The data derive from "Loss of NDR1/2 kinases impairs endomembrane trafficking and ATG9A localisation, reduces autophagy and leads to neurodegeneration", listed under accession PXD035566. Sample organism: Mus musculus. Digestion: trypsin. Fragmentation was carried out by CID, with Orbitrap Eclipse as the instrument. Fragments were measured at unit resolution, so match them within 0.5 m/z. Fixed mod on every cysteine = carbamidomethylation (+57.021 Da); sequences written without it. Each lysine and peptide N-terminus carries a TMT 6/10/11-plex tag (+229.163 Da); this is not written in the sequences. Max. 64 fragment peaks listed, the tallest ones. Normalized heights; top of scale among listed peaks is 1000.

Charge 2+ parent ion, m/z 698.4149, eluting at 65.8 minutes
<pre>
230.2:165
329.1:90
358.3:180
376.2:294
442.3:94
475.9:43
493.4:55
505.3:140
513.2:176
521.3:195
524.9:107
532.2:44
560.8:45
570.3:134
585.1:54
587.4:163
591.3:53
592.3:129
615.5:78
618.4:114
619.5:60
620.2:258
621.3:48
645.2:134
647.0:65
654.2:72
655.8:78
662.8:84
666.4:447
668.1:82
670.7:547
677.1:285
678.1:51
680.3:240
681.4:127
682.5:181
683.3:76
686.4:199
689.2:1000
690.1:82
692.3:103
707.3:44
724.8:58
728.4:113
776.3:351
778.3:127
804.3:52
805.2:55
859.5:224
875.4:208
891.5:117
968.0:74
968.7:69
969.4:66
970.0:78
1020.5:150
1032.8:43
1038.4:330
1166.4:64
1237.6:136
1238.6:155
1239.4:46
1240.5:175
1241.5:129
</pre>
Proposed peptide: QYVSAIEK (99%)
Modified residues: only the fixed ones | Molecular formula: C58[13C]8H108N12[15N]2O18 | Monoisotopic mass: 1394.8175 Da | Precursor error: -1.6 ppm | Protein match: Coiled-coil domain-containing protein 91 (Ccdc91, Q9D8L5) | Neutral mass: 1394.815 Da
Fragment annotation:
<pre>
230.2:165 "?"
329.1:90 "?"
358.3:180 "b1"
376.2:294 "y1"
442.3:94 "?"
475.9:43 "?"
493.4:55 "a2"
505.3:140 "y2"
513.2:176 "?"
521.3:195 "b2"
524.9:107 "?"
532.2:44 "?"
560.8:45 "?"
570.3:134 "?"
585.1:54 "?"
587.4:163 "?"
591.3:53 "?"
592.3:129 "a3"
615.5:78 "?"
618.4:114 "y3"
619.5:60 "y3 isotope"
620.2:258 "b3"
621.3:48 "b3 isotope"
645.2:134 "?"
647.0:65 "?"
654.2:72 "?"
655.8:78 "?"
662.8:84 "?"
666.4:447 "?"
668.1:82 "?"
670.7:547 "?"
677.1:285 "?"
678.1:51 "?"
680.3:240 "?"
681.4:127 "?"
682.5:181 "?"
683.3:76 "?"
686.4:199 "?"
689.2:1000 "?"
690.1:82 "?"
692.3:103 "?"
707.3:44 "b4"
724.8:58 "?"
728.4:113 "?"
776.3:351 "y5"
778.3:127 "b5"
804.3:52 "?"
805.2:55 "?"
859.5:224 "?"
875.4:208 "y6"
891.5:117 "b6"
968.0:74 "?"
968.7:69 "?"
969.4:66 "?"
970.0:78 "?"
1020.5:150 "b7"
1032.8:43 "?"
1038.4:330 "y7"
1166.4:64 "?"
1237.6:136 "?"
1238.6:155 "?"
1239.4:46 "?"
1240.5:175 "?"
1241.5:129 "?"
</pre>